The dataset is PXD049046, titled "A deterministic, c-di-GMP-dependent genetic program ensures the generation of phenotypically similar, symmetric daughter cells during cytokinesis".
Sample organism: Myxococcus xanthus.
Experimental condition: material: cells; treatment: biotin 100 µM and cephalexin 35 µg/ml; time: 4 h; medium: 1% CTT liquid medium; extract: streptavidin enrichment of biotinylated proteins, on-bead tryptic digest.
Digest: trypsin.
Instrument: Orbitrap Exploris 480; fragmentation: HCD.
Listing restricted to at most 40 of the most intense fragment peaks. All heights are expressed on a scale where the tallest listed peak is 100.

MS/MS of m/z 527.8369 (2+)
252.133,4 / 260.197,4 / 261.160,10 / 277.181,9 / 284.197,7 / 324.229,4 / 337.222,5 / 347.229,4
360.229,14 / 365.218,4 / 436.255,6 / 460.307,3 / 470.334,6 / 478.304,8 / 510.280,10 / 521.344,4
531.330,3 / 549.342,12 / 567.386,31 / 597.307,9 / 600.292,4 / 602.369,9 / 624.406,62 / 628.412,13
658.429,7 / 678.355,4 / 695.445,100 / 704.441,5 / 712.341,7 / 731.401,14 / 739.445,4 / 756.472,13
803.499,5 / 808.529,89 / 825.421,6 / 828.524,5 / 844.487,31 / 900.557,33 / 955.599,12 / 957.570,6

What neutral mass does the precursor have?
Neutral mass = 2 × (m/z − 1.00728) = 1053.659 Da.

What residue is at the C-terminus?
The residue is lysine (K).

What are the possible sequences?
#1 VFLAGPPLLK, 99%

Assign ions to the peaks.
260.20 is y2 | 470.33 is y4 | 567.39 is y5 | 284.20 is y5++ | 624.41 is y6 | 695.45 is y7 | 808.53 is y8 | 955.60 is y9 | 478.30 is y9++ | 360.23 is b3 | 261.16 is int. FL | 324.23 is int. PLL | 365.22 is int. GPPL
Looks chimeric with: GPPVMLISLK/2 at m/z 527.82, with 252.13 is b3 | 347.23 is y3 | 704.44 is y6 | 900.56 is y8